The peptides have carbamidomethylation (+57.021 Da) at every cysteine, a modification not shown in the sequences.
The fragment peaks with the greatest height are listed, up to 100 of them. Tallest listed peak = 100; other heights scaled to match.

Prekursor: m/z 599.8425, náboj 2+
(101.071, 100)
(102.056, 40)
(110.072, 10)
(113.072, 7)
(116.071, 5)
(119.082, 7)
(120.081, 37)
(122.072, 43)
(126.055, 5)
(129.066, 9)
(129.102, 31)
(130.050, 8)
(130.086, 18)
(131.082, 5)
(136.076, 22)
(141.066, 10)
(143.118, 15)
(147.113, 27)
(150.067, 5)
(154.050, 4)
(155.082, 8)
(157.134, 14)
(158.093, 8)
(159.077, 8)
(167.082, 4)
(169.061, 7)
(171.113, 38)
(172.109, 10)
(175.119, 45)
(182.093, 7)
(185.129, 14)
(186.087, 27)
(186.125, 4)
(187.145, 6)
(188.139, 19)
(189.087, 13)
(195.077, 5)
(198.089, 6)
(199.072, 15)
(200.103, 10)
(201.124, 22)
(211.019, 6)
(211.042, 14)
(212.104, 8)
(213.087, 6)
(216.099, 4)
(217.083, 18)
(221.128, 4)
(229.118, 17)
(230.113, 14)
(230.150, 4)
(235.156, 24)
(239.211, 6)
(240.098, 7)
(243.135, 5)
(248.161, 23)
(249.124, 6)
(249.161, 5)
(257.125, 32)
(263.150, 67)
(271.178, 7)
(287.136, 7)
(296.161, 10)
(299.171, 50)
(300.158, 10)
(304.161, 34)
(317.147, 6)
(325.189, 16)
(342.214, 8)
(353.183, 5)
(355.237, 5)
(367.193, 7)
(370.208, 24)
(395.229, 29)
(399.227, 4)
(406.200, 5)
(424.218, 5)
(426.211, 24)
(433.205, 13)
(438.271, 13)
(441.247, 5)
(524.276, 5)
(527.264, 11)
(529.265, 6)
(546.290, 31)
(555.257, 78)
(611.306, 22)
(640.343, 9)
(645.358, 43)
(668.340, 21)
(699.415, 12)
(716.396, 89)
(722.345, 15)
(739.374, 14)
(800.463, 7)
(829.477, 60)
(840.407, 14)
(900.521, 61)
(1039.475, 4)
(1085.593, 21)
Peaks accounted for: {"Imm-Q": 101.071, "Imm-E": 102.056, "a2": 143.118, "y1-NH3": 158.093, "b2": 171.113, "y1": 175.119, "int. GQA": 257.125, "a3": 271.178, "y2-NH3": 287.136, "b3": 299.171, "y2": 304.161, "a4": 342.214, "b4-NH3": 353.183, "int. ALAV": 355.237, "b4": 370.208, "y3": 433.205, "y4-NH3": 529.265, "y4": 546.290, "y5": 645.358, "y6": 716.396, "y7": 829.477, "y8": 900.521, "y10": 1085.593}
Best candidate: LGQALAVLEER [80%]; alternatively LGQAIAVLEER [20%]

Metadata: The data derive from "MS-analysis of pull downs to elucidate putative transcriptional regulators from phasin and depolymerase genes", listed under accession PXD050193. This sample is of Cupriavidus necator H16 origin. Recorded for this sample: strain: Re2058/pCB113 (derived from H16); material: promoter pull-down eluate from crude protein extract; medium: mineral salts medium with canola oil and urea; treatment: promoter DNA pull-down. The enzyme used for digestion was trypsin. Analysis was carried out on Q Exactive HF. Note that fragments of known charge are reported as if singly charged.